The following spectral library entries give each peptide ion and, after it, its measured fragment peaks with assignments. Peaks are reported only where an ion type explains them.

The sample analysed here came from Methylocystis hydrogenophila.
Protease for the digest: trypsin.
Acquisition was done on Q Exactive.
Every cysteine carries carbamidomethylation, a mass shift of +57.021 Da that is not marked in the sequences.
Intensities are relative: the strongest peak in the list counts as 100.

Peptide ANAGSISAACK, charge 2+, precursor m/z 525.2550
84.081 2 immonium K-NH3
86.097 7 immonium L/I
129.102 6 y1-H2O
133.043 5 immonium C(cam)
147.113 8 y1
158.092 17 a2
169.061 26 b2-NH3
173.128 1 int. SI-CO
186.087 100 b2
201.124 2 int. SI
239.114 1 b3-H2O
240.097 4 b3-NH3
243.108 2 int. NAG
257.124 16 b3
289.132 3 y2-H2O
297.119 9 b4-NH3
307.144 28 y2
314.146 1 b4
359.681 6 y7-H2O^2
378.179 18 y3
383.166 2 b5-H2O
384.151 7 b5-NH3
390.143 4 int. SAAC
423.709 1 y9-H2O^2
449.218 16 y4
480.734 2 y10-H2O^2
496.249 1 b6-H2O
516.249 2 precursor-H2O^2
536.250 53 y5
649.334 28 y6
736.366 28 y7
775.374 5 y8-H2O
793.387 53 y8
846.413 2 y9-H2O
864.424 44 y9
Match confidence: confident

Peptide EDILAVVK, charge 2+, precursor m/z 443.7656
72.082 9 immonium V
84.045 5 immonium E-H2O
84.081 3 immonium K-NH3
86.097 100 immonium L/I
102.055 8 a1
129.102 6 y1-H2O
130.086 6 y1-NH3
143.118 1 int. AV-CO
147.113 19 y1
157.134 1 int. LA-CO
171.113 4 int. AV
171.150 2 int. VV-CO
185.129 4 int. LA
199.144 1 int. VV
199.181 4 int. IL-CO
217.082 4 a2
227.066 9 b2-H2O
227.176 3 int. IL
228.171 3 y2-H2O
245.077 8 b2
246.181 24 y2
270.181 2 int. AVV
284.197 8 int. LAV
298.212 3 int. ILA
321.731 1 y6^2
340.150 4 b3-H2O
345.250 12 y3
358.161 2 b3
383.266 3 int. LAVV
397.282 2 int. ILAV
413.239 1 int. DILA
416.287 37 y4
453.235 7 b4-H2O
524.273 3 b5-H2O
529.371 32 y5
642.454 9 y6
757.478 3 y7
Match confidence: confident

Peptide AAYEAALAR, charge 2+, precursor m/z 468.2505
84.045 3 immonium E-H2O
86.097 31 immonium L/I
102.055 4 immonium E
112.087 3 immonium R-NH3
115.087 29 a2
136.076 100 immonium Y
143.082 16 b2
158.092 2 y1-NH3
175.119 19 y1
246.156 7 y2
265.118 21 int. YE-CO
293.113 20 int. YE
306.143 6 b3
359.241 7 y3
364.150 6 int. AYE
397.215 4 y7^2
430.278 21 y4
501.314 63 y5
612.344 4 y6-H2O
630.357 41 y6
793.420 26 y7
Match confidence: confident

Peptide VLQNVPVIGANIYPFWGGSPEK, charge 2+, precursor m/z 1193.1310
427.267 8 a4
455.261 35 b4
526.335 14 a5
537.303 14 b5-NH3
552.315 3 int. PVIGAN
554.330 35 b5
574.282 10 y6
651.384 4 b6
750.456 4 b7
760.362 8 y7
863.534 4 b8
916.475 7 y17^2
1004.484 55 y9
1167.549 25 y10
1280.638 5 y11
1394.682 10 y12
1465.725 7 y13
1522.735 31 y14
1635.820 13 y15
1734.889 3 y16
1813.920 3 y17-H2O
1814.930 6 y17-NH3
1831.940 100 y17
1931.005 2 y18
Match confidence: confident

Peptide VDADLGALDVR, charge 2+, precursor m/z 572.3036
86.097 100 immonium L/I
88.040 6 immonium D
143.118 8 int. LG-CO
159.077 6 int. DA-CO
171.113 6 int. LG
175.119 25 y1
187.072 11 int. DA
187.108 55 a2
201.123 11 int. DL-CO
215.103 77 b2
229.118 7 int. DL
274.187 77 y2
286.140 14 b3
302.098 27 int. DAD
389.215 7 y3
401.166 25 b4
415.180 12 int. DADL
502.299 8 y4
630.357 96 y6
743.441 39 y7
858.469 28 y8
929.506 45 y9
1044.533 21 y10
Match confidence: confident